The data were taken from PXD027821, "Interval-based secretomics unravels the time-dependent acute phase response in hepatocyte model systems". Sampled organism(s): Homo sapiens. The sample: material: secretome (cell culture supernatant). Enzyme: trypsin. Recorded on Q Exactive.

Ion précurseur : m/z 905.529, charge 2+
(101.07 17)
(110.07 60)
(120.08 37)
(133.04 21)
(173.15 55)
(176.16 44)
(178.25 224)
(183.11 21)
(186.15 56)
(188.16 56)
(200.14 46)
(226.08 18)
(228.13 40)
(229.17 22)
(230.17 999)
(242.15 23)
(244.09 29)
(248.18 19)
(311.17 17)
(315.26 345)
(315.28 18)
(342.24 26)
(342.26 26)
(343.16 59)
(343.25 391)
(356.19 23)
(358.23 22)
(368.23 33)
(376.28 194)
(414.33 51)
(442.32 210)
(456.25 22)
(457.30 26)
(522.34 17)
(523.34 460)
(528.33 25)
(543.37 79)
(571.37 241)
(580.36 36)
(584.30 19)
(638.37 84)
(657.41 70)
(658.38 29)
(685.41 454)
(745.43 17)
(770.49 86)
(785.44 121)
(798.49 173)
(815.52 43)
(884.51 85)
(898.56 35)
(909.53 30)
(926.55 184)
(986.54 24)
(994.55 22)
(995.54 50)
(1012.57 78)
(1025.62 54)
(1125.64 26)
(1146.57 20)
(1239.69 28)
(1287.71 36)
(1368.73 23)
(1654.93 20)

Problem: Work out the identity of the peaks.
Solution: 376.28 (y1 +K[+229.1629]) | 523.34 (y2 +F) | 638.37 (y3 +D) | 785.44 (y4 +F) | 884.51 (y5 +V) | 1012.57 (y6 +Q) | 1125.64 (y7 +I) | 1239.69 (y8 +N) | 1368.73 (y9 +E) | 343.25 (b1 +[+229.1629]-I) | 442.32 (b2 +V) | 571.37 (b3 +E) | 685.41 (b4 +N) | 798.49 (b5 +I) | 926.55 (b6 +Q) | 1025.62 (b7 +V) | 1287.71 (b9 +FD) | 994.55 (y6-H2O) | 995.54 (y6-NH3) | 909.53 (b6-NH3) | 315.26 (a1) | 414.33 (a2) | 543.37 (a3) | 657.41 (a4) | 770.49 (a5) | 898.56 (a6) | 200.14 (internal-NI-CO) | 226.08 (internal-EN-H2O) | 228.13 (internal-NI) | 242.15 (internal-IQ) | 244.09 (internal-EN) | 343.16 (internal-VEN) | 356.19 (internal-NIQ) | 456.25 (internal-VENI) | 120.08 (immonium F) | 230.17 (whole tag)

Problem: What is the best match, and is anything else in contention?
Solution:
1. [+229.1629]-IVENIQVFDFK[+229.1629] [0.99]

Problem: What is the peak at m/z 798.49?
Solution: m/z 798.49 is b5: the first 5 residues (IVENI), charge 1+.